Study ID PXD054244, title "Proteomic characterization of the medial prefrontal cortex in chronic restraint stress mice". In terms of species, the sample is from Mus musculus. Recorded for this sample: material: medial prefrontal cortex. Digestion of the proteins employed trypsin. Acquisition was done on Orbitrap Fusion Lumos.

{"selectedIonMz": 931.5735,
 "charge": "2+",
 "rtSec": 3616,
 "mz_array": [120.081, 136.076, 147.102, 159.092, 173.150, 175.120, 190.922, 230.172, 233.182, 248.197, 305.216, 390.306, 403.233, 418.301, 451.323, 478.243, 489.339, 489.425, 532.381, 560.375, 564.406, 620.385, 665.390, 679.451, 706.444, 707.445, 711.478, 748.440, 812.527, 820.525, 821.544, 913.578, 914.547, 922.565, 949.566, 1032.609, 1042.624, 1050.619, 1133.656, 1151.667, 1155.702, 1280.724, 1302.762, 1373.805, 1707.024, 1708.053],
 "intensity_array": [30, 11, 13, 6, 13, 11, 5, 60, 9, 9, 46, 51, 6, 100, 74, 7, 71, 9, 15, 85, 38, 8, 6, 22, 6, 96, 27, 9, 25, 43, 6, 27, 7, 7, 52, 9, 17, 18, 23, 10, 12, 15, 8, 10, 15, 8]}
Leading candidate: (+304.21)-LAAFLETTFLK(+304.21) [high]
Modifications: a TMTpro tag on the N-terminus and a TMTpro tag on K11
Theoretical neutral mass: 1861.1210 Da
Intensity explained: 81%
Protein match: Nuclear receptor-binding protein 2 (Nrbp2, Q91V36)
Taxon: Mus musculus
Order taken from the database: none
Fragment annotation: y1 (451.323), y2 (564.406), y3 (711.478), y4 (812.527), y5 (913.578), y6 (1042.624), y7 (1155.702), y8 (1302.762), y9 (1373.805), b1 (418.301), b2 (489.339), b3 (560.375), b4 (707.445), b5 (820.525), b6 (949.566), b7 (1050.619), b8 (1151.667), b7-H2O (1032.609), b8-H2O (1133.656), b9-H2O (1280.724), a1 (390.306), a3 (532.381), a4 (679.451), prec-H2O 2+ (922.565), int(AAFL) (403.233), imm(F) (120.081), tag ion (305.216)